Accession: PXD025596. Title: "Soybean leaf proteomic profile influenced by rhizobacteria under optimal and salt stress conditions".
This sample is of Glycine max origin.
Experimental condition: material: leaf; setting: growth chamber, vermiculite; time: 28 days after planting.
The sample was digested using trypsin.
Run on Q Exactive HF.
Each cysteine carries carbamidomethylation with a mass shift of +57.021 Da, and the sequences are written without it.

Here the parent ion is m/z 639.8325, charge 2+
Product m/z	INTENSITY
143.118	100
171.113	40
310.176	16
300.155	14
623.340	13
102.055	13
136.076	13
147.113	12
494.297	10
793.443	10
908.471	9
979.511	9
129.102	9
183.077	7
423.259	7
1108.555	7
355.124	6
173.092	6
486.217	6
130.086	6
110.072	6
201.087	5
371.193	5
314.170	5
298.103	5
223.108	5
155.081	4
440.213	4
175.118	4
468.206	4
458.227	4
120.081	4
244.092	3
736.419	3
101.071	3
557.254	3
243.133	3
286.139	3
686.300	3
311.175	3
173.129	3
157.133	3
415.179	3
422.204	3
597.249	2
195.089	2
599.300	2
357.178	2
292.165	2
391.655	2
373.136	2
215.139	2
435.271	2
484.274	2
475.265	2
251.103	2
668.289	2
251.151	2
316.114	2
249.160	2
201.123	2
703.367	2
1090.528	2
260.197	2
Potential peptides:
- GIEADGIEALYK	99%
Monoisotopic mass: 1277.6503 Da; Precursor error: +0.1 ppm; Stretches of unproven order: G1-I2
Assignments: 143.118 a2 | 171.113 b2 | 310.176 y2 | 300.155 b3 | 623.340 y5 | 102.055 E immonium | 136.076 Y immonium | 147.113 y1 | 494.297 y4 | 793.443 y7 | 908.471 y8 | 979.511 y9 | 129.102 y1-H2O | 183.077 internal EA-H2O | 423.259 y3 | 1108.555 y10 | 173.092 internal EA-CO | 486.217 b5 | 130.086 y1-NH3 | 201.087 internal EA | 371.193 b4 | 314.170 internal IEA | 298.103 internal EAD-H2O | 468.206 b5-H2O | 458.227 a5 | 244.092 internal ADG | 736.419 y6 | 243.133 internal IE | 286.139 internal DGI | 415.179 internal DGIE | 357.178 internal ADGI | 292.165 y2-H2O | 373.136 internal EADG | 215.139 internal IE-CO | 316.114 internal EAD